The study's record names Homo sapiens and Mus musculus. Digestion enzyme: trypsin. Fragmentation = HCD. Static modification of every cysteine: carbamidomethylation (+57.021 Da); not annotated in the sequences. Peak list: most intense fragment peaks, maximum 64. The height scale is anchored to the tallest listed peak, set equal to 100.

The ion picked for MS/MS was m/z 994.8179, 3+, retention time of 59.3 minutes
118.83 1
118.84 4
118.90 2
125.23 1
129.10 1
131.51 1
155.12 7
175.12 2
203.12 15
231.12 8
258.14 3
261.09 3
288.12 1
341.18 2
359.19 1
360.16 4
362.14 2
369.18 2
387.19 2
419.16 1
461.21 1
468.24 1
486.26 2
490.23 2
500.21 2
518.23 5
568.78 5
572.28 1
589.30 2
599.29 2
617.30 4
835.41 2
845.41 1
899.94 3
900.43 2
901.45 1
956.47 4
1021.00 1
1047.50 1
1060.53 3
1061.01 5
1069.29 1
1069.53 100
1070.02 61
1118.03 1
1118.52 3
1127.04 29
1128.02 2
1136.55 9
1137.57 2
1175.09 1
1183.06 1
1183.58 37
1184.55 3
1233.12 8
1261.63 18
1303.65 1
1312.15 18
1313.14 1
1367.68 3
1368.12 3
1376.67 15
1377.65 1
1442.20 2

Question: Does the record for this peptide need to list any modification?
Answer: No, there is none to report.

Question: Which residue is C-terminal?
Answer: R (arginine).

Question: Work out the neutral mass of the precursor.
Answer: The value is 2981.432 Da, the product of (m/z − 1.00728) and 3.

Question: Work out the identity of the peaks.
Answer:
mz,ion
1069.53,y19^2
1183.58,y21^2
1127.04,y20^2
1261.63,y23^2
1312.15,y24^2
203.12,a2
1376.67,y25^2
1136.55,y11
231.12,b2
1233.12,y22^2
568.78,y11^2
518.23,b5
1061.01,y19-NH3^2
360.16,b3
956.47,y17^2
617.30,b6
1060.53,y19-H2O^2
1367.68,y25-H2O^2
261.09,internal ME
899.94,y16^2
258.14,internal TGV
589.30,a6
500.21,b5-H2O
599.29,b6-H2O
387.19,internal ETGV
175.12,y1
835.41,y8
490.23,a5
1442.20,y26^2
362.14,internal MET
1021.00,y18^2
461.21,b4
845.41,b8
468.24,internal PEIQ
288.12,internal ETG
419.16,internal METG

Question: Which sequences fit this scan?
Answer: VMETGVIDPEIQRYNTPGFSGCLSGVR
P(correct): 99%

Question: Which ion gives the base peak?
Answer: At m/z 1069.53 the ion is y19^2, which denotes the last 19 residues (PEIQRYNTPGFSGCLSGVR), charge 2+.

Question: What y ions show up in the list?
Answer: y1, y8, y11, y16, y17, y18, y19, y20, y21, y22, y23, y24, y25 and y26.